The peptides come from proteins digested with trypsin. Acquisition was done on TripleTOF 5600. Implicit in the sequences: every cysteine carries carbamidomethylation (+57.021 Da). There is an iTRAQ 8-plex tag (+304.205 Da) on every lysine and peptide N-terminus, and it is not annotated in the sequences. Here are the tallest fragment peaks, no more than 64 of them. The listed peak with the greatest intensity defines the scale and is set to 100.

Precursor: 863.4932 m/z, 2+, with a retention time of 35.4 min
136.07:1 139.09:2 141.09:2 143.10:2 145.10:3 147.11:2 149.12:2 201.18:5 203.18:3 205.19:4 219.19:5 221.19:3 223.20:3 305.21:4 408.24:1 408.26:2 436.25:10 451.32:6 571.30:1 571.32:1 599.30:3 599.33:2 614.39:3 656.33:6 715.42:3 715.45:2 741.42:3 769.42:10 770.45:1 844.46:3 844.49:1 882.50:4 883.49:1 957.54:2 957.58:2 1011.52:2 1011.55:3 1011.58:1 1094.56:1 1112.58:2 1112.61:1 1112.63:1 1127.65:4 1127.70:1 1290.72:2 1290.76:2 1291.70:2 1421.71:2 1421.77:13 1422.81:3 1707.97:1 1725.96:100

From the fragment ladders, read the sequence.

From precursor m/z 863.4932 and charge 2+, the neutral mass comes to 1724.972 Da.

We read the y series from the C-terminus, starting from water plus a proton (19.018):
y1 451.32: +432.30 = K(+304.21)
y2 614.39: +163.07 = Y
y4 844.46: +230.07 = a mass that would fit D + D
y5 957.54: +113.08 = L/I
y7 1127.65: +170.11 = a gap that may be A + V, or G + L/I (this step gives no order)
y8 1290.72: +163.07 = Y
Beyond the last y ion, up to the whole peptide (MH+): 435.26 = M with the terminal +304.21

b ladder (N-terminus first), start = proton (1.007):
b1 436.25: +435.24 = M with the terminal +304.21
b2 599.33: +163.08 = Y
b3 656.33: +57.00 = G
b4 769.42: +113.09 = L/I
b5 882.50: +113.08 = L/I
b6 1011.55: +129.05 = E
b7 1112.61: +101.06 = T
Step from the final b ion to the whole peptide (MH+ - H2O): 595.36 = a gap that may be K(+304.21) + Y (this step gives no order)

Matched to MYGLIETYK, 1724.963 Da calc. The mass differences alone cannot distinguish L from I.

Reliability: 0.99
Peak assignments:
451.32  y1
614.39  y2
715.42  y3
844.46  y4
957.54  y5
1127.65  y7
1290.72  y8
436.25  b1
599.33  b2
656.33  b3
769.42  b4
882.50  b5
1011.55  b6
1112.61  b7
1094.56  b7-H2O
408.26  a1
571.32  a2
741.42  a4
1725.96  prec
136.07  imm. Y
305.21  whole tag